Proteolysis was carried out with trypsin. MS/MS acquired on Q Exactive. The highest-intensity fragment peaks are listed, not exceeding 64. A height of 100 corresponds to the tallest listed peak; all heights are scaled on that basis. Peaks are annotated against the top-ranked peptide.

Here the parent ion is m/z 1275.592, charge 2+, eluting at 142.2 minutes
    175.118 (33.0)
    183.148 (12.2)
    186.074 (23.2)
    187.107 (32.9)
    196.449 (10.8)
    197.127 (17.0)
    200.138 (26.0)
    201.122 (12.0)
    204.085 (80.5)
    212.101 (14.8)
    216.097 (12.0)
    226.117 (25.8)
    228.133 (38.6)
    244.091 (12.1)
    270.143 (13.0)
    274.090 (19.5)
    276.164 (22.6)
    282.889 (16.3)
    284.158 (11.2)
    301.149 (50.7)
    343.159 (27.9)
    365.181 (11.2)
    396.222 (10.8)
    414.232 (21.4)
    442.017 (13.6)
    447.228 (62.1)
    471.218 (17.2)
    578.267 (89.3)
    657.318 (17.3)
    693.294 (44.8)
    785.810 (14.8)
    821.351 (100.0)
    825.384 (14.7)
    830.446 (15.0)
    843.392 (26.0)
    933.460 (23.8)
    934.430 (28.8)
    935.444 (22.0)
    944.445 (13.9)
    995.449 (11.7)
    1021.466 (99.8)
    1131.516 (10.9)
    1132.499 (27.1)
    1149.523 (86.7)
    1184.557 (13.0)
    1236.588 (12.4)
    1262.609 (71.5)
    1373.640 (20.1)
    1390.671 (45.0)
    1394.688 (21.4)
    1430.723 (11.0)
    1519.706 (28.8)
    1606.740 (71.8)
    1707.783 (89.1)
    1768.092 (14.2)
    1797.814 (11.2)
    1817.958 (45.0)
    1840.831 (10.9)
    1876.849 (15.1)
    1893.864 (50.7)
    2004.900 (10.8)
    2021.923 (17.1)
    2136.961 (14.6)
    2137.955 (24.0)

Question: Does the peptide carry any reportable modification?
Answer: The answer is no.

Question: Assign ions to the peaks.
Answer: 175.12: y1 +R, 276.16: y2 +T, 447.23: y4 +GN, 578.27: y5 +M, 693.29: y6 +D, 821.35: y7 +Q, 934.43: y8 +I, 1021.47: y9 +S, 1149.52: y10 +Q, 1262.61: y11 +I, 1390.67: y12 +Q, 1519.71: y13 +E, 1606.74: y14 +S, 1707.78: y15 +T, 1893.86: y16 +W, 2021.92: y17 +Q, 2136.96: y18 +D, 187.11: b2 +SV, 301.15: b3 +N, 414.23: b4 +L, 657.32: b6 +DQ, 843.39: b7 +W, 944.45: b8 +T, 1131.52: y10-H2O, 1132.50: y10-NH3, 1373.64: y12-NH3, 1876.85: y16-NH3, 2004.90: y17-NH3, 396.22: b4-H2O, 825.38: b7-H2O, 200.14: int NL-CO, 201.12: int SI, 216.10: int QS, 228.13: int NL, 244.09: int DQ, 343.16: int NLD, 471.22: int NLDQ, 2137.96: y18 13C

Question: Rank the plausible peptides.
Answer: {"SVNLDQWTSEQIQSIQDMGNTR": "90%"}

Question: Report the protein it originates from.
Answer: Small ArfGAP 1 (SMAP1, A0A671TWZ4), residues 72 to 93.

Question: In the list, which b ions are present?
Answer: b2, b3, b4, b6, b7 and b8.